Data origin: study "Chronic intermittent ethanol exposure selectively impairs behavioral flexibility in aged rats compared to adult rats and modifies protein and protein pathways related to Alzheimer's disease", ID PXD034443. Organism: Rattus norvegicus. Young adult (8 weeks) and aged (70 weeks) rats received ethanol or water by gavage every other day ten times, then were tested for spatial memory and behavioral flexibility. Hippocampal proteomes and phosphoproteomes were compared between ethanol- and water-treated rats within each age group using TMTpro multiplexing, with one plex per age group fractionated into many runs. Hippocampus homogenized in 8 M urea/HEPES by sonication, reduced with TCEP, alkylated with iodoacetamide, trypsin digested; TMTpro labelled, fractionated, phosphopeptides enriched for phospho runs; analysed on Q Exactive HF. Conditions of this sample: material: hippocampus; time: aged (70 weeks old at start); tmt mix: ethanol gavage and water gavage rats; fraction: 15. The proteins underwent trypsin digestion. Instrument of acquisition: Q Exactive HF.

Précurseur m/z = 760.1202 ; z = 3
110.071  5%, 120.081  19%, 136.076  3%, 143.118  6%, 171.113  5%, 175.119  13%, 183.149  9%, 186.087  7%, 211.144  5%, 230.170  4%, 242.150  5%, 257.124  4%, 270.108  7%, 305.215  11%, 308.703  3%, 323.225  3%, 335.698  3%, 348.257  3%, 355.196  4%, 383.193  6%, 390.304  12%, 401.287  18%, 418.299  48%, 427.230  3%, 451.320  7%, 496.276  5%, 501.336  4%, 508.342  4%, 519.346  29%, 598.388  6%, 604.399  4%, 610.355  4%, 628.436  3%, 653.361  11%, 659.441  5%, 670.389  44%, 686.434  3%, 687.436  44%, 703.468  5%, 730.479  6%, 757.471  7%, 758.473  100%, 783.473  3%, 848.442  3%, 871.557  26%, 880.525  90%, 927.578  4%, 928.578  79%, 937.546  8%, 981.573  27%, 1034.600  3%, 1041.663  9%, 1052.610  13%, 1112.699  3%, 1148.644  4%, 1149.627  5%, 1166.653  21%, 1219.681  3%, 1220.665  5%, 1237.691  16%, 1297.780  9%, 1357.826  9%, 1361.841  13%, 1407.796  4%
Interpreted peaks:
* 175.119 = y1
* 401.287 = y3
* 670.389 = y6
* 335.698 = y6++
* 783.473 = y7
* 880.525 = y8
* 981.573 = y9
* 1052.610 = y10
* 1166.653 = y11
* 1237.691 = y12
* 1407.796 = y14
* 418.299 = b1
* 519.346 = b2
* 687.436 = b4
* 758.473 = b5
* 871.557 = b6
* 928.578 = b7
* 1041.663 = b8
* 1112.699 = b9
* 1297.780 = b11
* 653.361 = y6-NH3
* 1034.600 = y10-H2O
* 1148.644 = y11-H2O
* 1149.627 = y11-NH3
* 1219.681 = y12-H2O
* 1220.665 = y12-NH3
* 501.336 = b2-H2O
* 598.388 = b3-H2O
* 390.304 = a1
* 659.441 = a4
* 730.479 = a5
* 143.118 = int IG-CO
* 171.113 = int IG
* 183.149 = int PI-CO
* 186.087 = int AN
* 211.144 = int PI
* 242.150 = int AIG
* 257.124 = int ANA
* 270.108 = int PGD
* 383.193 = int IPGD
* 496.276 = int PGDLL
* 305.215 = whole tag
Leading candidate: (tmtpro)-LTPAAIGIANATPIPGDLLR (confident)
Modified residues: a TMTpro tag on the N-terminus | Chemical formula: C97[13C]7H177N25[15N]2O29 | Calculated mass: 2277.3381 Da | Error: +0.3 ppm | Explained intensity: 86% | Backbone bonds with an ion: 15 of 19 | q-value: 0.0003 | From protein: non-specific serine/threonine protein kinase (Ttbk2, A0A8I6AER0) | Position in protein: 390-409 | Organism: Rattus norvegicus | Neutral mass: 2277.339 Da | Residues the ladder does not order: P3-A4, P15-D17